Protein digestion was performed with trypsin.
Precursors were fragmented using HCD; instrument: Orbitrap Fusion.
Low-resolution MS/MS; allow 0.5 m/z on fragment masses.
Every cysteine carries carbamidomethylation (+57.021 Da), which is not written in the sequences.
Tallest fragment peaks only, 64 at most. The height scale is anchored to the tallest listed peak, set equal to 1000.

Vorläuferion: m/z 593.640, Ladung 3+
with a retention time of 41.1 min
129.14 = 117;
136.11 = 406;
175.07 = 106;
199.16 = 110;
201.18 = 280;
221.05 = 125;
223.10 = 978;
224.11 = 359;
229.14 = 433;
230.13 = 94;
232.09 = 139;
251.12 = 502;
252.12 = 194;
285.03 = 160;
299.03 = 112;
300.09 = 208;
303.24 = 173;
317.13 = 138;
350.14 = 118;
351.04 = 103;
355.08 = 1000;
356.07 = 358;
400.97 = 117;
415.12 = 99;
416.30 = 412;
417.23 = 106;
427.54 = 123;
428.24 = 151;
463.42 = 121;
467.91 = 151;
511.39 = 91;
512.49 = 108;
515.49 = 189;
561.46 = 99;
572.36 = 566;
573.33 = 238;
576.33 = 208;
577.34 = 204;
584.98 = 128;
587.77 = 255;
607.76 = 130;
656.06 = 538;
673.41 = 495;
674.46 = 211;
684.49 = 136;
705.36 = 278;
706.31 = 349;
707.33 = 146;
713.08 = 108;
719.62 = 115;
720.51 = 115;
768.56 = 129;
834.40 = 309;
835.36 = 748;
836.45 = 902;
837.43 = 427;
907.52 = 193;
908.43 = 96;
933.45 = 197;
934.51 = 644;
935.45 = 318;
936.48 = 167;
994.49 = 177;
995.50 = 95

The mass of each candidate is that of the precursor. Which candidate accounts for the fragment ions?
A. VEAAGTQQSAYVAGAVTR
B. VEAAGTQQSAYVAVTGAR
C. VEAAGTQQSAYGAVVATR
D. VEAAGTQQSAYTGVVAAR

D; VEAAGTQQSAYTGVVAAR.

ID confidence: very strong, 99%
Fragment matches: immonium Y = 136.11, y1 = 175.07, a2 = 201.18, b2 = 229.14, b3 = 300.09, y3 = 317.13, y4 = 416.30, y4 iso1 = 417.23, b5 = 428.24, b10-H2O 2+ = 463.42, y5 = 515.49, y6 = 572.36, y6 iso1 = 573.33, precursor-H2O 3+ = 587.77, y7 = 673.41, y7 iso1 = 674.46, y14 2+ = 705.36, y8 = 836.45, y8 iso1 = 837.43, y9 = 907.52, y9 iso1 = 908.43, y10 = 994.49, y10 iso1 = 995.50